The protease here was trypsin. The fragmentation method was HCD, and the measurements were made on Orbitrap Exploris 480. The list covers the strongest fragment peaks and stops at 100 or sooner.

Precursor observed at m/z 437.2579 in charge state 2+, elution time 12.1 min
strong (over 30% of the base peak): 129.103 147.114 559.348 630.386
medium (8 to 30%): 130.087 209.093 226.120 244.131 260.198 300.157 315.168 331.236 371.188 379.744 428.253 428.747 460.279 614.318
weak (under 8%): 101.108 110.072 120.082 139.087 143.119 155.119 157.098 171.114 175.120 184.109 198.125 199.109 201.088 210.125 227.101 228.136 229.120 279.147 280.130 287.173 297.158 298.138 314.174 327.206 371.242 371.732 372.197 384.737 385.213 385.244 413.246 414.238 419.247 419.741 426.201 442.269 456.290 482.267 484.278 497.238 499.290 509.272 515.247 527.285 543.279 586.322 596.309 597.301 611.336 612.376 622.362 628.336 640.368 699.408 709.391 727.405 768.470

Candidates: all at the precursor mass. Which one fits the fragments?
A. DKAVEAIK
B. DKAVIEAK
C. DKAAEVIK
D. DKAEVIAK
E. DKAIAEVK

A - DKAVEAIK.

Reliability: 99%
Peak identities: 147.114 (y1+), 260.198 (y2+), 331.236 (y3+), 460.279 (y4+), 559.348 (y5+), 630.386 (y6+), 379.744 (y7++), 244.131 (b2+), 315.168 (b3+), 414.238 (b4+), 543.279 (b5+), 614.318 (b6+), 727.405 (b7+), 129.103 (y1-H2O+), 130.087 (y1-NH3+), 442.269 (y4-H2O+), 612.376 (y6-H2O+), 226.120 (b2-H2O+), 227.101 (b2-NH3+), 297.158 (b3-H2O+), 298.138 (b3-NH3+), 199.109 (b4-NH3++), 596.309 (b6-H2O+), 709.391 (b7-H2O+), 287.173 (a3+), 586.322 (a6+), 699.408 (a7+), 428.253 (precursor-H2O++), 428.747 (precursor-NH3++), 143.119 (internal AV-CO), 171.114 (internal AV), 201.088 (internal EA), 229.120 (internal VE), 300.157 (internal AVE), 314.174 (internal EAI), 101.108 (imm K)